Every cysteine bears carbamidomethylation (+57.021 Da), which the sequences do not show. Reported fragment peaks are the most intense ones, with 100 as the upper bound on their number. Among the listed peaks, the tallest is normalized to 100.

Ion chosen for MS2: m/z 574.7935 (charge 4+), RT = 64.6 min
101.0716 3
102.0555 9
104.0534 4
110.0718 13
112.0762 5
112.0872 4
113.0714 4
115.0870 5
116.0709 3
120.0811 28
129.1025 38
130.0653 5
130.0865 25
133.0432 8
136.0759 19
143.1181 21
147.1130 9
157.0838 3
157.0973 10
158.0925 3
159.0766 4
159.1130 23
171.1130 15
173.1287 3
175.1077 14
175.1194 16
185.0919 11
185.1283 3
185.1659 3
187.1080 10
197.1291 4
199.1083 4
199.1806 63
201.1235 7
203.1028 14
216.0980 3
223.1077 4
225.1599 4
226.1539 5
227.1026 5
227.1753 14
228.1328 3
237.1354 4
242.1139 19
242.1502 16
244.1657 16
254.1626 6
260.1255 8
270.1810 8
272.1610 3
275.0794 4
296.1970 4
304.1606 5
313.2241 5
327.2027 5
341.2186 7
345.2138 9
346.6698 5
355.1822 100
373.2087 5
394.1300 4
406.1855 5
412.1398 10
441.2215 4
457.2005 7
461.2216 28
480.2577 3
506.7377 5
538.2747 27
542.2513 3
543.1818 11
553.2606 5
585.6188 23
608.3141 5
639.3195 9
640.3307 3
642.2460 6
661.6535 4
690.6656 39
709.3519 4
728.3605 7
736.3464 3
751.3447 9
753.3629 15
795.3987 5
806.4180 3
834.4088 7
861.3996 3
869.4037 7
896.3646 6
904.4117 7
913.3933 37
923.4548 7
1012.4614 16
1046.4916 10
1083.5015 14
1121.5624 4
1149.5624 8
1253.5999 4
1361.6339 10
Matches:
1. LISVEPRPEQPEPDFRCAR: very strong, 99%
Mods: only the fixed ones
Calculated monoisotopic mass: 2295.1430 Da
From protein: Unconventional myosin-Ig (MYO1G, B0I1T2)
Protein positions: 990-1008
Species: Homo sapiens
Measured neutral mass: 2295.145 Da
Order not fixed by the main ion series: V4-E5, P8-E12, P13-D14, F15-R16, C17-A18
What each peak is:
ion	m/z
imm(Q)	101.07
imm(E)	102.06
imm(R-NH3)	112.09
imm(F)	120.08
imm(C(cam))	133.04
y1-NH3	158.09
y1	175.12
a2	199.18
b2	227.18
b3-H2O	296.20
y5-NH3^2+	346.67
y5^2+	355.18
y3	406.19
y7^2+	461.22
int EPRP	480.26
y13^3+	553.26
y14^3+	585.62
int PRPEQ	608.31
y16^3+	661.65
y17^3+	690.67
y5	709.35
y18^3+	728.36
y12^2+	751.34
y14-NH3^2+	869.40
y7-NH3	904.41

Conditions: The sample material stems from Homo sapiens. Sample conditions: material: peripheral blood mononuclear cells; treatment: inflammatory stimulation plus dexamethasone; extract: nuclear proteins; method: Q Exactive LC-MS/MS. The protease here was trypsin. Fragmentation used: HCD.